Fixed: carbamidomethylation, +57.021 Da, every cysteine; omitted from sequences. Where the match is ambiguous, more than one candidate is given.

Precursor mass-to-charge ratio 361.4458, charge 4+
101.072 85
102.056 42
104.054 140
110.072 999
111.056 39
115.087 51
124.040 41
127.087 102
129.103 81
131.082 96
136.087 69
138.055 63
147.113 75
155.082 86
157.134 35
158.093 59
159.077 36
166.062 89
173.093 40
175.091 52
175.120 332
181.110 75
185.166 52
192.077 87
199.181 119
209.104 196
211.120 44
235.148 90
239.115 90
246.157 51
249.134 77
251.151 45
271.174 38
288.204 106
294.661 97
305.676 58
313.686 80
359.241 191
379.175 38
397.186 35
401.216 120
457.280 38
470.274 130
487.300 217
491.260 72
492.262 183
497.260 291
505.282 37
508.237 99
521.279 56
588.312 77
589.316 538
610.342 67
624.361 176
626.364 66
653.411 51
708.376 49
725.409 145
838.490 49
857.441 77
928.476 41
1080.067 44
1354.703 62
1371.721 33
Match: AHSATHLTHQALR
Match probability: 0.98
Formula: C61H99N23O18
Calculated mass: 1441.7538 Da
Source protein: Alanine--tRNA ligase (alaS2, A0ABY3ZA84)
Residues: 572-584
Species: Streptomyces rimosus
Neutral mass: 1441.754 Da
Fragment ions: immonium Q (101.072), immonium H (110.072), int(SA-CO) (131.082), int(AT-H2O) (155.082), y1-NH3 (158.093), int(SA) (159.077), int(AT) (173.093), y1 (175.120), a2 (181.110), b2 (209.104), int(TH-CO) (211.120), int(TH) (239.115), int(HL) (251.151), y2 (288.204), y3 (359.241), int(HSAT) (397.186), y4-NH3 (470.274), y4 (487.300), y5 (624.361), y6-NH3 (708.376), y6 (725.409), y7 (838.490), y12-NH3 (1354.703), y12 (1371.721)

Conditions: Organism: Streptomyces rimosus subsp. rimosus. Conditions of this sample: material: cells. Proteolysis: trypsin. Which instrument? Q Exactive HF. Fragment peaks have been charge-reduced to 1+ wherever their charge could be determined.